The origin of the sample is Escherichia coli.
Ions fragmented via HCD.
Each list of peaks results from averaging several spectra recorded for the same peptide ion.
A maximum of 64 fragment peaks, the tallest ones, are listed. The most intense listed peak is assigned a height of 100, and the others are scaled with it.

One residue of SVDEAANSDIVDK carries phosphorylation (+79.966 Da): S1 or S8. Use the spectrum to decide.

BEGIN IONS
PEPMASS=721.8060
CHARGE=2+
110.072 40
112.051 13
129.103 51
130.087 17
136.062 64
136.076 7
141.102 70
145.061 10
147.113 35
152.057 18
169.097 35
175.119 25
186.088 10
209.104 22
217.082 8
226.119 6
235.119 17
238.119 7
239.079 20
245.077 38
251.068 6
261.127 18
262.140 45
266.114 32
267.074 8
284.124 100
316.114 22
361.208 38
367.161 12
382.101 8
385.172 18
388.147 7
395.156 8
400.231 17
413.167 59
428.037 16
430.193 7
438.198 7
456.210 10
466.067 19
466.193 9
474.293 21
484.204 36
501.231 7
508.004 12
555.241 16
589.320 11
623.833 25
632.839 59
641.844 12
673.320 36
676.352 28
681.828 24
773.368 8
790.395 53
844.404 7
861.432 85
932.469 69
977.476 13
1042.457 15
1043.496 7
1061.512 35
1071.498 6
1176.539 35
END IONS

S1 is the modified position, so the peptide reads S[Phospho]VDEAANSDIVDK. S1, not S8, is consistent with y7 at 790.395, y8 at 861.432 and y9 at 932.469.

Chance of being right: 99%
Fragment matches: {"b3-H3PO4": 284.12, "y8": 861.43, "y9": 932.47, "b4-H3PO4": 413.17, "y7": 790.40, "y1-H2O": 129.10, "y2": 262.14, "y3": 361.21, "int(DE)": 245.08, "b5-H3PO4": 484.20, "y10": 1061.51, "y11": 1176.54, "b2-H3PO4": 169.10, "y1": 147.11, "y6": 676.35, "int(DEA)": 316.11, "y4": 474.29, "a2": 239.08, "y1-NH3": 130.09, "b6-H3PO4": 555.24, "y5": 589.32, "int(AN)": 186.09, "int(DE-CO)": 217.08, "b2": 267.07, "y7-NH3": 773.37, "b3": 382.10, "y8-NH3": 844.40, "int(NSDI)": 430.19, "y10-H2O": 1043.50, "int(ANSD)": 388.15}